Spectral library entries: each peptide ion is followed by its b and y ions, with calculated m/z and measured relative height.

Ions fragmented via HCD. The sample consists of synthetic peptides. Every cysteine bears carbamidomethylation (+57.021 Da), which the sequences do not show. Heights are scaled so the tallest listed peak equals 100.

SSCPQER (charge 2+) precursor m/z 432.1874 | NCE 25
175.071 : 10 [b2] / 175.119 : 4 [y1]
265.140 : 5 [y4++] / 304.162 : 3 [y2]
335.102 : 4 [b3] / 345.155 : 40 [y5++]
388.671 : 3 [y6++] / 529.273 : 100 [y4]
689.304 : 31 [y5] / 776.336 : 1 [y6]

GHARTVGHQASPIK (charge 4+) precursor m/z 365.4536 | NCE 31
147.113 : 100 [y1] / 195.088 : 45 [b2]
260.197 : 20 [y2] / 272.812 : 17 [b8+++]
311.675 : 23 [b6++] / 315.499 : 70 [b9+++]
339.178 : 25 [b10+++] / 340.185 : 15 [b7++]
357.250 : 59 [y3] / 368.188 : 38 [b11+++]
408.715 : 58 [b8++] / 422.226 : 13 [b4]
444.282 : 31 [y4] / 472.744 : 80 [b9++]
508.263 : 50 [b10++] / 515.319 : 20 [y5]
551.779 : 37 [b11++] / 622.342 : 30 [b6]
679.363 : 60 [b7] / 816.422 : 31 [b8]

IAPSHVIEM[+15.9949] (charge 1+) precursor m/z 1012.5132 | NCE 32
166.053 : 3 [y1] / 295.096 : 4 [y2]
408.180 : 4 [y3] / 506.272 : 34 [b5]
507.248 : 3 [y4] / 605.341 : 100 [b6]
644.307 : 16 [y5] / 718.425 : 34 [b7]
828.392 : 36 [y7] / 847.467 : 23 [b8]
899.429 : 3 [y8]

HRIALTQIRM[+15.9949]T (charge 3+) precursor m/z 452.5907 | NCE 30
120.066 : 28 [y1] / 147.587 : 7 [b2++]
204.129 : 8 [b3++] / 212.105 : 3 [y3++]
239.648 : 60 [b4++] / 267.101 : 3 [y2]
268.647 : 2 [y4++] / 294.167 : 12 [b2]
296.190 : 62 [b5++] / 332.676 : 2 [y5++]
346.714 : 36 [b6++] / 383.200 : 6 [y6++]
407.251 : 7 [b3] / 410.743 : 26 [b7++]
423.202 : 31 [y3] / 467.285 : 3 [b8++]
475.260 : 100 [y8++] / 478.288 : 66 [b4]
536.286 : 55 [y4] / 545.336 : 7 [b9++]
591.373 : 61 [b5] / 609.853 : 6 [y10++]
618.853 : 4 [b10++] / 664.345 : 44 [y5]
692.420 : 11 [b6] / 765.392 : 27 [y6]
820.479 : 12 [b7] / 949.514 : 2 [y8]

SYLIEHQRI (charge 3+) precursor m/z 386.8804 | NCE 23
132.102 : 15 [y1] / 251.103 : 11 [b2]
277.164 : 3 [y4++] / 341.685 : 11 [y5++]
398.227 : 35 [y6++] / 416.262 : 9 [y3]
454.769 : 100 [y7++] / 536.301 : 11 [y8++]
553.320 : 12 [y4] / 682.363 : 32 [y5]
795.447 : 6 [y6]

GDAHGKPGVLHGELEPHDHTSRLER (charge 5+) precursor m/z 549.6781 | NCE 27
175.119 : 2 [y1] / 381.152 : 8 [b4]
384.195 : 5 [y9+++] / 410.209 : 4 [b9++]
416.546 : 100 [y10+++] / 419.211 : 2 [b13+++]
438.173 : 3 [b5] / 449.746 : 17 [y7++]
456.905 : 3 [b14+++] / 466.751 : 6 [b10++]
497.255 : 6 [y12+++] / 499.920 : 4 [b15+++]
507.260 : 18 [y8++] / 532.271 : 3 [b16+++]
535.281 : 12 [b11++] / 540.269 : 7 [y13+++]
559.276 : 15 [y14+++] / 566.268 : 4 [b6]
575.789 : 13 [y9++] / 604.963 : 26 [y15+++]
616.299 : 13 [b18+++] / 624.316 : 24 [y10++]
628.313 : 12 [b13++] / 642.657 : 4 [y16+++]
684.855 : 6 [b14++] / 688.837 : 3 [y11++]
727.038 : 12 [y19+++] / 745.379 : 5 [y12++]
749.376 : 48 [b15++] / 819.411 : 3 [b9]
838.411 : 5 [y14++] / 932.495 : 5 [b10]

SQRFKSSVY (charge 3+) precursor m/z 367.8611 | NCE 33
182.081 : 100 [y1] / 216.098 : 11 [b2]
292.158 : 2 [y5++] / 324.185 : 5 [b5++]
367.701 : 12 [b6++] / 372.199 : 29 [b3]
411.217 : 7 [b7++] / 519.267 : 16 [b4]
647.362 : 28 [b5] / 734.394 : 8 [b6]

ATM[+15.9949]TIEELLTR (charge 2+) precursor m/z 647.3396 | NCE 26
173.092 : 7 [b2] / 175.119 : 11 [y1]
276.167 : 22 [y2] / 320.127 : 10 [b3]
389.251 : 18 [y3] / 421.175 : 17 [b4]
502.335 : 12 [y4] / 534.259 : 13 [b5]
561.297 : 42 [y9++] / 611.821 : 13 [y10++]
631.377 : 22 [y5] / 663.302 : 3 [b6]
760.420 : 100 [y6] / 873.504 : 37 [y7]
905.428 : 5 [b8] / 974.552 : 59 [y8]
1121.587 : 13 [y9]

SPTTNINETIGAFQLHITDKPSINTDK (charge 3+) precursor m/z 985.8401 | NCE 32
147.113 : 10 [y1] / 185.092 : 53 [b2]
262.140 : 10 [y2] / 286.140 : 20 [b3]
363.187 : 22 [y3] / 387.187 : 14 [b4]
477.230 : 39 [y4] / 501.230 : 39 [b5]
590.314 : 11 [y5] / 614.314 : 33 [b6]
616.330 : 8 [y11++] / 677.346 : 6 [y6]
684.859 : 20 [y12++] / 728.357 : 6 [b7]
741.402 : 6 [y13++] / 774.399 : 100 [y7]
857.400 : 8 [b8] / 878.965 : 14 [y15++]
902.494 : 64 [y8] / 914.484 : 11 [y16++]
942.994 : 52 [y17++] / 958.448 : 8 [b9]
999.536 : 20 [y18++] / 1017.521 : 13 [y9]
1050.060 : 37 [y19++] / 1114.582 : 13 [y20++]
1118.569 : 66 [y10] / 1171.603 : 60 [y21++]
1199.590 : 5 [b12] / 1228.145 : 20 [y22++]
1231.653 : 44 [y11] / 1285.167 : 22 [y23++]
1335.690 : 15 [y24++] / 1368.712 : 40 [y12]
1386.214 : 9 [y25++] / 1481.796 : 13 [y13]
1609.854 : 4 [y14] / 1884.981 : 9 [y17]

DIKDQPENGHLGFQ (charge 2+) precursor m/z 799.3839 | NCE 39
147.076 : 100 [y1] / 229.118 : 9 [b2]
294.145 : 28 [y2] / 351.166 : 4 [y3]
357.213 : 17 [b3] / 464.250 : 7 [y4]
472.240 : 48 [b4] / 567.762 : 5 [b10++]
600.299 : 14 [b5] / 601.309 : 24 [y5]
658.331 : 14 [y6] / 772.374 : 9 [y7]
901.416 : 6 [y8] / 997.458 : 5 [b9]
998.469 : 30 [y9]

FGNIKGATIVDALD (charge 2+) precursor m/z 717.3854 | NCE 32
134.045 : 5 [y1] / 205.097 : 13 [b2]
247.129 : 69 [y2] / 318.166 : 4 [y3]
319.140 : 35 [b3] / 395.216 : 7 [b8++]
432.224 : 24 [b4] / 451.758 : 26 [b9++]
501.293 : 18 [b10++] / 532.261 : 3 [y5]
558.806 : 100 [b11++] / 560.319 : 11 [b5]
594.325 : 4 [b12++] / 617.341 : 5 [b6]
688.378 : 22 [b7] / 746.393 : 5 [y7]
789.425 : 67 [b8] / 902.509 : 100 [b9]
1001.578 : 15 [b10] / 1116.605 : 37 [b11]
1187.642 : 44 [b12]

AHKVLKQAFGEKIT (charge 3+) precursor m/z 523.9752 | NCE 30
120.066 : 24 [y1] / 209.103 : 100 [b2]
233.150 : 15 [y2] / 337.198 : 12 [b3]
339.227 : 14 [b6++] / 347.692 : 3 [y6++]
361.245 : 7 [y3] / 403.256 : 27 [b7++]
436.267 : 18 [b4] / 438.774 : 16 [b8++]
447.240 : 3 [y8++] / 490.287 : 6 [y4]
511.287 : 5 [y9++] / 512.309 : 26 [b9++]
540.819 : 3 [b10++] / 547.309 : 16 [y5]
549.351 : 17 [b5] / 567.830 : 4 [y10++]
605.341 : 23 [b11++] / 617.364 : 13 [y11++]
669.388 : 43 [b12++] / 677.446 : 5 [b6]
681.411 : 40 [y12++] / 694.377 : 17 [y6]
725.930 : 14 [b13++] / 749.941 : 1 [y13++]
765.414 : 15 [y7] / 805.504 : 2 [b7]
893.473 : 3 [y8] / 1021.568 : 1 [y9]
1023.610 : 1 [b9] / 1134.652 : 1 [y10]
1209.674 : 3 [b11]